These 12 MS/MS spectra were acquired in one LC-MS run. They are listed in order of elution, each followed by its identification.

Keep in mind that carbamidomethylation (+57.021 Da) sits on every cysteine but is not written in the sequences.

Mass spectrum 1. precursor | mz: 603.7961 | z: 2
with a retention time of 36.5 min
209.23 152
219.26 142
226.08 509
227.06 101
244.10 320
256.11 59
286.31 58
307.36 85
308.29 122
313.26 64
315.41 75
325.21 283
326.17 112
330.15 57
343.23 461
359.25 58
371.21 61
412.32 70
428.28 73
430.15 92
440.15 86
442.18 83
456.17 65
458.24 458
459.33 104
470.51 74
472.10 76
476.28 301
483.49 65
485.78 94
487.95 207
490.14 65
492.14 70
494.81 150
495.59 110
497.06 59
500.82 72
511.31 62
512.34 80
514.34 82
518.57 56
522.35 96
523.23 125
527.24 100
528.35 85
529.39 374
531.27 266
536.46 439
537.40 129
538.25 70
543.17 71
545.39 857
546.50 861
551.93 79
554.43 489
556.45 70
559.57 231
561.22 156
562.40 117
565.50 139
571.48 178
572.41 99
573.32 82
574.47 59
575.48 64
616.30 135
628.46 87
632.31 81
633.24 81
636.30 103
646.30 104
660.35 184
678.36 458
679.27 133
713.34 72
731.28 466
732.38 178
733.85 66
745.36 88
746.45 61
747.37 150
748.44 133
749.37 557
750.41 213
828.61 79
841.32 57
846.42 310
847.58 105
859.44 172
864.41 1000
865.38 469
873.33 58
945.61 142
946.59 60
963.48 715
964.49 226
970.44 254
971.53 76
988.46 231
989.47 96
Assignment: DKVDASDKETV
Estimated confidence: confident
Error: +0.1 ppm | Bonds covered: 10 of 10 | Species: Schizosaccharomyces pombe
Fragment matches: 219.26 is y2, 226.08 is b2-H2O, 244.10 is b2, 325.21 is b3-H2O, 330.15 is y3-H2O, 343.23 is b3, 430.15 is a4 or b8 2+, 440.15 is b4-H2O, 458.24 is b4, 459.33 is b4 M+1, 476.28 is y4, 511.31 is b5-H2O, 512.34 is b5-NH3, 529.39 is b5, 545.39 is b10 2+, 546.50 is y10 2+, 616.30 is b6, 660.35 is y6-H2O, 678.36 is y6, 679.27 is y6 M+1, 713.34 is b7-H2O, 731.28 is b7, 749.37 is y7, 750.41 is y7 M+1, 841.32 is b8-H2O, 859.44 is b8, 864.41 is y8, 865.38 is y8 M+1, 963.48 is y9, 964.49 is y9 M+1, 970.44 is b9-H2O, 988.46 is b9, 989.47 is b9 M+1

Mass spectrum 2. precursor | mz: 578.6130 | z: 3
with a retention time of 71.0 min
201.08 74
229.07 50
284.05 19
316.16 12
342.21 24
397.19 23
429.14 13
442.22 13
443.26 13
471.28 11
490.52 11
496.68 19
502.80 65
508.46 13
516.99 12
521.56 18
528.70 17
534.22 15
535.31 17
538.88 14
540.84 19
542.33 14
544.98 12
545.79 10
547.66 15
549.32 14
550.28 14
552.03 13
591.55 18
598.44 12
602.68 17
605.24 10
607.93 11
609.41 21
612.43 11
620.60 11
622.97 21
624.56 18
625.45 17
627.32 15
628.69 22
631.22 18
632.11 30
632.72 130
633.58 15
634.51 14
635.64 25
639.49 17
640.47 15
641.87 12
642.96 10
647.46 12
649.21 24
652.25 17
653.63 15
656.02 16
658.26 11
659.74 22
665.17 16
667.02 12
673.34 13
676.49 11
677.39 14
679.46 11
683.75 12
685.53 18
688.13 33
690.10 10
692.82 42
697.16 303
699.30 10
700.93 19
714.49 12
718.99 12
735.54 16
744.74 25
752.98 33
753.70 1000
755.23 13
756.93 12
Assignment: DILESSFESSKNYKS
Estimated confidence: confident
Error: +0.9 ppm | Bonds covered: 4 of 14 | Species: Schizosaccharomyces pombe
Fragment matches: 201.08 is a2, 229.07 is b2, 342.21 is b3, 397.19 is y3, 502.80 is y13 3+, 632.72 is y11 2+, 697.16 is y12 2+, 753.70 is y13 2+

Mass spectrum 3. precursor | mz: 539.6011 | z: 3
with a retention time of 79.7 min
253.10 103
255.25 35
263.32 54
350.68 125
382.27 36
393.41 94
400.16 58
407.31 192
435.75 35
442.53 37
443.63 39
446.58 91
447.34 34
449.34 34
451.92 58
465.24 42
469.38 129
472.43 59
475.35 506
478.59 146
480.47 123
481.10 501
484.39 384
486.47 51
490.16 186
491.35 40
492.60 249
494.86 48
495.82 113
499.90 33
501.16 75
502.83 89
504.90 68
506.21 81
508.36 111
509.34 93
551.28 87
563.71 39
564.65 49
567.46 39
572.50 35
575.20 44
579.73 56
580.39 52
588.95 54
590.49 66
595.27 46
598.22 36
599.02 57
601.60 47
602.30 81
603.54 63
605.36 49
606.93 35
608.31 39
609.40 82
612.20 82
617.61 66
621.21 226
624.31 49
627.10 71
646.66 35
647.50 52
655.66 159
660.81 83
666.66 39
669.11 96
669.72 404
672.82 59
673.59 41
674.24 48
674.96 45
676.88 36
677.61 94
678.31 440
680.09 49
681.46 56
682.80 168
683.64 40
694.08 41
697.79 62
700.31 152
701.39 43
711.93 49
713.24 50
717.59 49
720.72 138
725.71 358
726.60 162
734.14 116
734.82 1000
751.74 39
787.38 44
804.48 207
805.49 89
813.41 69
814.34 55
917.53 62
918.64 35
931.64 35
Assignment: DHFHYLGKELNLM
Estimated confidence: confident
Error: -0.1 ppm | Bonds covered: 7 of 12 | Species: Schizosaccharomyces pombe
Fragment matches: 253.10 is b2, 350.68 is b5 2+, 400.16 is b3, 407.31 is b6 2+, 490.16 is y4 or b12 3+, 602.30 is y5-NH3, 609.40 is y10 2+, 621.21 is b10 2+, 678.31 is b11 2+, 682.80 is y11 2+, 700.31 is b5, 701.39 is b5 M+1, 734.82 is b12 2+, 804.48 is y7, 805.49 is y7 M+1, 813.41 is b6, 917.53 is y8, 918.64 is y8 M+1

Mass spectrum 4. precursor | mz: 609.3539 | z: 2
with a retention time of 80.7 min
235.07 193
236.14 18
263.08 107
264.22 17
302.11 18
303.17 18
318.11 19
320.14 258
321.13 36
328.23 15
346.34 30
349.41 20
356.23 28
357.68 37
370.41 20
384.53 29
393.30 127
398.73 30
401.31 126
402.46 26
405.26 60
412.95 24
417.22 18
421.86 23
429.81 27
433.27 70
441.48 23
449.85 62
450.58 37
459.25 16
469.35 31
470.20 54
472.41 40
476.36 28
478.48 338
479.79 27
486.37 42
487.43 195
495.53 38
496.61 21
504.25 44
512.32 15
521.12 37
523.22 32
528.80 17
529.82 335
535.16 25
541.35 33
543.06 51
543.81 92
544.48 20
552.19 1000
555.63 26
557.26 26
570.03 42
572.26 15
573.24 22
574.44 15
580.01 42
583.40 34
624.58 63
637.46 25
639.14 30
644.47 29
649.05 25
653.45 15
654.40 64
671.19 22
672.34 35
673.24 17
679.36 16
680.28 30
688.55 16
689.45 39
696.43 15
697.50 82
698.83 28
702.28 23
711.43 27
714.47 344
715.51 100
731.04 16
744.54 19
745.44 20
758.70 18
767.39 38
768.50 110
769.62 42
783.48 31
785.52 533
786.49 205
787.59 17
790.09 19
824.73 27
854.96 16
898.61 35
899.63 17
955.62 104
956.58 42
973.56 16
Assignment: DFGLANAKRIL
Estimated confidence: confident
Error: +0.4 ppm | Bonds covered: 9 of 10 | Species: Schizosaccharomyces pombe
Fragment matches: 235.07 is a2, 263.08 is b2, 320.14 is b3, 393.30 is y7 2+, 401.31 is y3, 402.46 is y3 M+1, 405.26 is a4, 433.27 is b4, 478.48 is y9 2+, 487.43 is b9 2+, 504.25 is b5, 543.81 is b10 2+, 552.19 is y10 2+, 583.40 is y5-NH3, 672.34 is b7-NH3, 673.24 is b7-NH3 M+1, 689.45 is b7, 697.50 is y6-NH3, 714.47 is y6, 715.51 is y6 M+1, 768.50 is y7-NH3, 769.62 is y7-NH3 M+1, 785.52 is y7, 786.49 is y7 M+1, 898.61 is y8, 899.63 is y8 M+1, 955.62 is y9

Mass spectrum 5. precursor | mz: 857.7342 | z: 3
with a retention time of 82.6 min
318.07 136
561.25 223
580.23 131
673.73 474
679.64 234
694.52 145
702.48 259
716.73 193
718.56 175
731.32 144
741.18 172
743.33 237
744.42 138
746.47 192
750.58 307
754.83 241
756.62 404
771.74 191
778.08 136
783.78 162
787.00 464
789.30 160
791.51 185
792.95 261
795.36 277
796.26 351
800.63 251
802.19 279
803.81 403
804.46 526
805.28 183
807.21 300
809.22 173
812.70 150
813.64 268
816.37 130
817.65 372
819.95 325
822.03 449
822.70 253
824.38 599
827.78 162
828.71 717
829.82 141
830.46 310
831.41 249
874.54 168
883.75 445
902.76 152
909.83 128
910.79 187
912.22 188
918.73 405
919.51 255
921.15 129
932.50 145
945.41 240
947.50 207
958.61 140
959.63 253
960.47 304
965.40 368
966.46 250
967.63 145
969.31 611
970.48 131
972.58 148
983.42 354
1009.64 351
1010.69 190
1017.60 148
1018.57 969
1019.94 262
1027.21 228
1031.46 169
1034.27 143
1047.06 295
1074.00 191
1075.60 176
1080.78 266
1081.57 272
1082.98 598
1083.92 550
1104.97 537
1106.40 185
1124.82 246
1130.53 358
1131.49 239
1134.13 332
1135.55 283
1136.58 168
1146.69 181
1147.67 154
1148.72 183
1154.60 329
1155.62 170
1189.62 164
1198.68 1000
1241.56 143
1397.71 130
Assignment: DWKNSKEAFSNEAVSAATVETESA
Estimated confidence: confident
Error: +1.4 ppm | Bonds covered: 8 of 23 | Species: Schizosaccharomyces pombe
Fragment matches: 803.81 is b14 2+, 807.21 is y8, 918.73 is b17 2+, 965.40 is y10, 966.46 is y10 M+1, 969.31 is b18 2+, 1009.64 is b19-H2O 2+, 1018.57 is b19 2+, 1082.98 is b20 2+, 1106.40 is b9, 1135.55 is y12 or y22 2+, 1241.56 is b23 2+

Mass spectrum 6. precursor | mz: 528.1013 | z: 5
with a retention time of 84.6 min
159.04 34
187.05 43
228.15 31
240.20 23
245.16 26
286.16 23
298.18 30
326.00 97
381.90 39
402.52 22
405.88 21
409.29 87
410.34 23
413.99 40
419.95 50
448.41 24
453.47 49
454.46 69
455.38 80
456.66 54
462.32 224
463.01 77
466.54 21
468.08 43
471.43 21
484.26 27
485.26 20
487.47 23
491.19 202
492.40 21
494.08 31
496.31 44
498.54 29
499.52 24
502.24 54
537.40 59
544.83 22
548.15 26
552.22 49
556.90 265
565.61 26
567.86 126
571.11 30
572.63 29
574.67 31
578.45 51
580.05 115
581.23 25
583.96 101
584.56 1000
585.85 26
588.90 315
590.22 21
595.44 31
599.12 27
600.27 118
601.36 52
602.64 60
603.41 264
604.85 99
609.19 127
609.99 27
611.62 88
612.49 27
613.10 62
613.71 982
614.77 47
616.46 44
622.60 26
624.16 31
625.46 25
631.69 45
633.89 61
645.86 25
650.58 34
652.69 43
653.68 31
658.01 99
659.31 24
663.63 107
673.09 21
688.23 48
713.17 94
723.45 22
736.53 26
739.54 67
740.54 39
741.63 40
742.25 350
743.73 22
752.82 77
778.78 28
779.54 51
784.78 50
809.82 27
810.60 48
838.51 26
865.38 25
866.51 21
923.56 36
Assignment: DAVQSFQKTKEAVALLKEIKAYR
Estimated confidence: fairly confident
Error: +0.1 ppm | Bonds covered: 8 of 22
Fragment matches: 187.05 is b2, 286.16 is b3, 326.00 is y5 2+, 409.29 is y3, 410.34 is y3 M+1, 537.40 is y4, 713.17 is y18 3+, 742.25 is y19 3+, 779.54 is y6

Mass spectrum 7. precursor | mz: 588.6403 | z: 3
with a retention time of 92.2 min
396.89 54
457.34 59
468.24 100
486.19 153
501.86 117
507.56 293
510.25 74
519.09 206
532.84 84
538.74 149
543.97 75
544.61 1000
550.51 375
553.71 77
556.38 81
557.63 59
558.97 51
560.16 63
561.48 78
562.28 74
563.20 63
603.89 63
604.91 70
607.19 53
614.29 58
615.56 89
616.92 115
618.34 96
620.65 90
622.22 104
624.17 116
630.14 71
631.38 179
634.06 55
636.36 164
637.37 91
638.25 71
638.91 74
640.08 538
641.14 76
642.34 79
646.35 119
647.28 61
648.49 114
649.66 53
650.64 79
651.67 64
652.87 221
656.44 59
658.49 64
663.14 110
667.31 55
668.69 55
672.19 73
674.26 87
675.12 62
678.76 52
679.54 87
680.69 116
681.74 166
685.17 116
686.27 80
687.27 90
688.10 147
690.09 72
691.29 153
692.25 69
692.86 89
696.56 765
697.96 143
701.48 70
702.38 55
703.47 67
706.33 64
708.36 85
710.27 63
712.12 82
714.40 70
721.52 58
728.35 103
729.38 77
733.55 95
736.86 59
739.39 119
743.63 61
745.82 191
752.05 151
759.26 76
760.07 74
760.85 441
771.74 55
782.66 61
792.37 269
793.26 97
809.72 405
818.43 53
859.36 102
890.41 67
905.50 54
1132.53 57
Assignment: DEKLLEMLTERMKQ
Estimated confidence: confident
Error: +1.9 ppm | Bonds covered: 10 of 13 | Species: Schizosaccharomyces pombe
Fragment matches: 468.24 is b4-H2O, 486.19 is b4, 507.56 is y12 3+, 519.09 is y8 2+, 550.51 is y13 3+, 640.08 is y10 2+, 674.26 is y5-NH3, 691.29 is y5, 692.25 is y5 M+1, 696.56 is y11 2+, 728.35 is b6, 745.82 is b12 2+, 760.85 is y12 2+, 792.37 is y6, 793.26 is y6 M+1, 809.72 is b13 2+, 859.36 is b7, 905.50 is y7

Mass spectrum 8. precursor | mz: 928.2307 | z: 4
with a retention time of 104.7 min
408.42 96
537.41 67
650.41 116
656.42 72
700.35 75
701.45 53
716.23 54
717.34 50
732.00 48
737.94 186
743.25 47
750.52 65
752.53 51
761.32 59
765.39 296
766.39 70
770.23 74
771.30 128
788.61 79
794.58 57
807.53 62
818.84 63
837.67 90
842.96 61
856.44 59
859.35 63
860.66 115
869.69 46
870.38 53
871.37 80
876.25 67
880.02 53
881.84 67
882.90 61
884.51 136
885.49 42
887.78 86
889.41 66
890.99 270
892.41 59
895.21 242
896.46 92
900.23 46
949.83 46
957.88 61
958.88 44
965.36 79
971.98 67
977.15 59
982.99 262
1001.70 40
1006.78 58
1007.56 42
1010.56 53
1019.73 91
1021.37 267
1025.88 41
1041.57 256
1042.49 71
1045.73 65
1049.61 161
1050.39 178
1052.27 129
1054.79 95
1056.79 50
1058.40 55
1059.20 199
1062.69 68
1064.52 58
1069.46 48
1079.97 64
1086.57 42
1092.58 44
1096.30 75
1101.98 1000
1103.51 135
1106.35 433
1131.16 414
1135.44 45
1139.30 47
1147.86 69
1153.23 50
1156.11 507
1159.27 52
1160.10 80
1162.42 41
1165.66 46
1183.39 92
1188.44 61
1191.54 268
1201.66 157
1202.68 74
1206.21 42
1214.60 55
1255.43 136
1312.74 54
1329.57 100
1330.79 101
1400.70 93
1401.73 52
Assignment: (+42.01)-SALNKIVKRSSSQPTETDLLVAQCLYDLESSSK
Estimated confidence: confident
Error: +1.5 ppm | Bonds covered: 11 of 32 | Species: Schizosaccharomyces pombe
Fragment matches: 408.42 is y4, 537.41 is y5, 650.41 is y6, 737.94 is b20 3+, 765.39 is y7, 766.39 is y7 M+1, 1041.57 is y9, 1042.49 is y9 M+1, 1049.61 is b19 2+, 1086.57 is y19 2+, 1101.98 is b29 3+, 1106.35 is b20 2+, 1156.11 is b21 2+, 1191.54 is b22 2+, 1201.66 is y10, 1202.68 is y10 M+1, 1255.43 is b23 2+, 1329.57 is y11, 1400.70 is y12, 1401.73 is y12 M+1

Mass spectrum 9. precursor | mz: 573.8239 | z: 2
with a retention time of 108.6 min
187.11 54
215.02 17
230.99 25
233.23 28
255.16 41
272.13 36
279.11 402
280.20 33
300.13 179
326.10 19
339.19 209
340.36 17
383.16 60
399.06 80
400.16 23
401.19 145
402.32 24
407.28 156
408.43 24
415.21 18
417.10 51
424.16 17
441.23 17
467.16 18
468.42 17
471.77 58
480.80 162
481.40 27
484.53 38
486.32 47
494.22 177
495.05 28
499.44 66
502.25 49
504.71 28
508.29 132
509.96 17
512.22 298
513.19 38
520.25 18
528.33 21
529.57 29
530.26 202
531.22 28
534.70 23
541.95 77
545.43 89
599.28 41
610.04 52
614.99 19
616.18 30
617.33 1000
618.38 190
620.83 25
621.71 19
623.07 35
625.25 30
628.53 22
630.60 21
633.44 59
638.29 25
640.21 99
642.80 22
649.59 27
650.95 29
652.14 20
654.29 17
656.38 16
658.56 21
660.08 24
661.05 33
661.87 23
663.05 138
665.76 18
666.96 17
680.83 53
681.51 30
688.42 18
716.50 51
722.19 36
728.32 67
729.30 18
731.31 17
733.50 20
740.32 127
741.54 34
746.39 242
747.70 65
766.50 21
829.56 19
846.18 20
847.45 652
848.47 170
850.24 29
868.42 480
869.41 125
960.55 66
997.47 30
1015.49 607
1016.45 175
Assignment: DAITEPLKFI
Estimated confidence: confident
Error: +0.0 ppm | Bonds covered: 7 of 9 | Species: Schizosaccharomyces pombe
Fragment matches: 187.11 is b2, 272.13 is a3, 279.11 is y2, 300.13 is b3, 383.16 is b4-H2O, 401.19 is b4, 402.32 is b4 M+1, 407.28 is y3, 408.43 is y3 M+1, 480.80 is y8 2+, 508.29 is b9 2+, 512.22 is b5-H2O, 513.19 is b5-H2O M+1, 530.26 is b5, 531.22 is b5 M+1, 617.33 is y5, 618.38 is y5 M+1, 728.32 is y6-H2O, 740.32 is b7, 746.39 is y6, 847.45 is y7, 848.47 is y7 M+1, 868.42 is b8, 869.41 is b8 M+1, 960.55 is y8, 997.47 is b9-H2O, 1015.49 is b9, 1016.45 is b9 M+1

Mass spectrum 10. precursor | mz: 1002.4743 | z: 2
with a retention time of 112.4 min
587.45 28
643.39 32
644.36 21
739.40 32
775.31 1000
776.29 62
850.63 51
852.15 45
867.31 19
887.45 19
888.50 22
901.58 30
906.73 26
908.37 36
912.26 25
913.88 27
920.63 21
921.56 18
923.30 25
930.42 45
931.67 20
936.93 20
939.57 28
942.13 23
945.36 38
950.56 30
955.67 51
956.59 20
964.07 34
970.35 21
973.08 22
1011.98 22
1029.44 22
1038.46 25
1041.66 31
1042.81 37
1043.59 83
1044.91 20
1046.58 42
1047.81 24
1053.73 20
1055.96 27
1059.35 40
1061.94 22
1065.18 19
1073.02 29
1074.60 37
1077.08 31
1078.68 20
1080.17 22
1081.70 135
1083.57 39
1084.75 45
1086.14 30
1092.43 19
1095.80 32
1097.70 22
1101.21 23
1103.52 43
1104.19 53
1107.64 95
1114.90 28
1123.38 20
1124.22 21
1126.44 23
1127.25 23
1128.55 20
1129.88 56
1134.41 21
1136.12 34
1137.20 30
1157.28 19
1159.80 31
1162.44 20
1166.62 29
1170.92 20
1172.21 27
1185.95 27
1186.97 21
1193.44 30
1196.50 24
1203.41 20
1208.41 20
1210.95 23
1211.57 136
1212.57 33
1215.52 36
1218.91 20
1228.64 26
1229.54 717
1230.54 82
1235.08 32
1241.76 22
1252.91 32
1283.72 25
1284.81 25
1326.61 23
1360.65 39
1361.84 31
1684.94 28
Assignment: DAKVGSATAEEGIPDGWMGL
Estimated confidence: fairly confident
Error: +1.7 ppm | Bonds covered: 5 of 19 | Species: Schizosaccharomyces pombe
Fragment matches: 775.31 is y7, 776.29 is y7 M+1, 888.50 is y8, 930.42 is b10, 945.36 is y9, 1211.57 is b13-H2O, 1229.54 is b13, 1230.54 is b13 M+1, 1326.61 is b14

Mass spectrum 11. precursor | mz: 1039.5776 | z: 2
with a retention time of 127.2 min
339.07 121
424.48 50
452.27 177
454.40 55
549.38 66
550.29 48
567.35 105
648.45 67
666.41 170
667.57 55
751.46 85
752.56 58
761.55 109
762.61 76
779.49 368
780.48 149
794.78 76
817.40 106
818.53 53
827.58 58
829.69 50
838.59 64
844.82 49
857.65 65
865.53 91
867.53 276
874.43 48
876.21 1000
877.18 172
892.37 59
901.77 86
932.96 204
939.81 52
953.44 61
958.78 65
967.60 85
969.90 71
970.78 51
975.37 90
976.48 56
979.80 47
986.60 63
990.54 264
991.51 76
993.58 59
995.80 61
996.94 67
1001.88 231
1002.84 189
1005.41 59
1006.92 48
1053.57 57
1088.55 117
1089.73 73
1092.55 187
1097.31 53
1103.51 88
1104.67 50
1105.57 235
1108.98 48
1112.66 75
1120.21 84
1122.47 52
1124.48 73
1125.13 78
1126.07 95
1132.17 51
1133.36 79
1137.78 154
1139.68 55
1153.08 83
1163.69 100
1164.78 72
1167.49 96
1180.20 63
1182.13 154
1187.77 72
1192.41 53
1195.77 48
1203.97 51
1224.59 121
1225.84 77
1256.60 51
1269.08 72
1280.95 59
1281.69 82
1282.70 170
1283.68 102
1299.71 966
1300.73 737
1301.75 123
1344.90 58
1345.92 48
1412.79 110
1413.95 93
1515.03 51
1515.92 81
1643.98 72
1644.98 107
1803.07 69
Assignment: DVLPQLLPVLKQGLESANSG
Estimated confidence: confident
Error: -0.6 ppm | Bonds covered: 10 of 19 | Species: Schizosaccharomyces pombe
Fragment matches: 648.45 is b6-H2O, 666.41 is b6, 667.57 is b6 M+1, 751.46 is a7, 761.55 is b7-H2O, 779.49 is b7, 780.48 is b7 M+1, 827.58 is y16 2+, 876.21 is y17 2+, 901.77 is b17 2+, 990.54 is y10, 991.51 is y10 M+1, 1088.55 is b10, 1089.73 is b10 M+1, 1103.51 is y11, 1104.67 is y11 M+1, 1281.69 is y13-H2O, 1282.70 is y13-NH3, 1283.68 is y13-NH3 M+1, 1299.71 is y13, 1300.73 is y13 M+1, 1344.90 is b12, 1345.92 is b12 M+1, 1412.79 is y14, 1413.95 is y14 M+1, 1515.03 is b14, 1643.98 is b15

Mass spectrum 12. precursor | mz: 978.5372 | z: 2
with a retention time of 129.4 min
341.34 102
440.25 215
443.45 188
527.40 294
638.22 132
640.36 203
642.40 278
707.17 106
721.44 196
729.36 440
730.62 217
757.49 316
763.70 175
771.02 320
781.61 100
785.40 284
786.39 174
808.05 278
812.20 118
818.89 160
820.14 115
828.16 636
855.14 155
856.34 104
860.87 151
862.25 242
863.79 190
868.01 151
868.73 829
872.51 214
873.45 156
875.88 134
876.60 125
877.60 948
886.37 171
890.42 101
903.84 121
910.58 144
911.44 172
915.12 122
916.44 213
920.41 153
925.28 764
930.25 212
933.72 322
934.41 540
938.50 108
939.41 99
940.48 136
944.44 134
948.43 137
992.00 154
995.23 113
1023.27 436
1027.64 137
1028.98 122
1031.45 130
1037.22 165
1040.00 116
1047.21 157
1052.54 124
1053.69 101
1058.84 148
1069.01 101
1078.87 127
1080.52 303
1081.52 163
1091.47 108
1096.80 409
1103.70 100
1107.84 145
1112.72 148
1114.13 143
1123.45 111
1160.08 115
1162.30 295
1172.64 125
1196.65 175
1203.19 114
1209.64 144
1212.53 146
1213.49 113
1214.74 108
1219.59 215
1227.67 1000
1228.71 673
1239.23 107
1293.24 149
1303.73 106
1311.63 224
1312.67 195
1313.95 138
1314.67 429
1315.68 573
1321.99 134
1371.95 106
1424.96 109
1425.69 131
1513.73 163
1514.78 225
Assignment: DLLTPIKEGLFSPNEVIA
Estimated confidence: confident
Error: -0.9 ppm | Bonds covered: 9 of 17 | Species: Schizosaccharomyces pombe
Fragment matches: 642.40 is y6, 729.36 is y7, 757.49 is y14 2+, 808.05 is y15 2+, 828.16 is b15 2+, 877.60 is b16 2+, 910.58 is b8, 1080.52 is b10, 1081.52 is b10 M+1, 1209.64 is b11-H2O, 1227.67 is b11, 1228.71 is b11 M+1, 1303.73 is y12, 1314.67 is b12, 1513.73 is y14

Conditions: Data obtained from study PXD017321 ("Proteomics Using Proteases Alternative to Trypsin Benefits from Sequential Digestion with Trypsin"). Source species: Schizosaccharomyces pombe OY26. Conditions of this sample: strain: oy26; material: whole cell lysate; extract: in-gel digest with AspN. The peptides result from digestion with Asp-N. Tandem mass spectra were obtained on LTQ Orbitrap Elite by means of CID fragmentation. Expect fragment mass errors of up to 0.5 m/z.